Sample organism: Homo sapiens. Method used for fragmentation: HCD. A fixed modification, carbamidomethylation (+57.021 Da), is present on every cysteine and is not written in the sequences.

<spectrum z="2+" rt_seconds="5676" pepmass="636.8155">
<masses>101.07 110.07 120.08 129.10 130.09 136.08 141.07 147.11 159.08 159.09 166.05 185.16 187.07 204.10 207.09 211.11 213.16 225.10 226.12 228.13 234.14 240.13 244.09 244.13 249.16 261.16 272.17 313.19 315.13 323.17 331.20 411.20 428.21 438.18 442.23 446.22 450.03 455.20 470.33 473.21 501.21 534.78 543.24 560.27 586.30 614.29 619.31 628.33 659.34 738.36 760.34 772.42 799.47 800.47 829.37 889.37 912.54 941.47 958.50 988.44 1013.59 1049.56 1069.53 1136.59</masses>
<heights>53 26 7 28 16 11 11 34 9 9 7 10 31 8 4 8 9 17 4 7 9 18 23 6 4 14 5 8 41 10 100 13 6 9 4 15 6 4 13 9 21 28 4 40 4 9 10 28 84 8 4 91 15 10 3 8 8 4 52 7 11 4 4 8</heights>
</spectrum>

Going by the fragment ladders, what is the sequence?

Precursor m/z = 636.8155, charge = 2+, neutral mass = 1271.616 Da.

Starting from water plus a proton (19.018), the y series reads from the C-terminus:
y1 147.11: +128.09 = K
y2 234.14: +87.03 = S
y3 331.20: +97.06 = P
y4 446.22: +115.02 = D
y5 560.27: +114.05 = N
y6 659.34: +99.07 = V
y7 772.42: +113.08 = L/I
y8 958.50: +186.08 = W
Step from the final y ion to the whole peptide (MH+): 314.12 = a gap consistent with Q + W

b series | from N-terminus | start H+ (1.007):
b 187.07: +186.06 = a gap consistent with W, or A + D, or E + G
b 315.13: +128.06 = Q
b 501.21: +186.08 = W
b 614.29: +113.08 = L/I

Reading, N- to C-terminus: <186.06>QWLVNDPSK (unresolved stretches are given as masses). Mass does not tell L from I, so L stands for either.

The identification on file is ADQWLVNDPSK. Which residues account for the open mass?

186.06 Da is AD, whose residues add up to 186.064.
Calculated mass 1271.615 Da; observed 1271.616 Da.

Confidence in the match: 0.99
Ion assignments:
101.07,imm Q
129.10,y1-H2O
130.09,y1-NH3
147.11,y1
159.08,a2
159.09,imm W
185.16,int. LV-CO
187.07,b2
213.16,int. LV
234.14,y2
244.09,int. DQ
313.19,y3-H2O
315.13,b3
331.20,y3
428.21,y4-H2O
442.23,int. LVND
446.22,y4
473.21,a4
501.21,b4
534.78,y9-H2O^2
543.24,y5-NH3
560.27,y5
586.30,a5
614.29,b5
659.34,y6
772.42,y7
941.47,y8-NH3
958.50,y8
1069.53,y9-NH3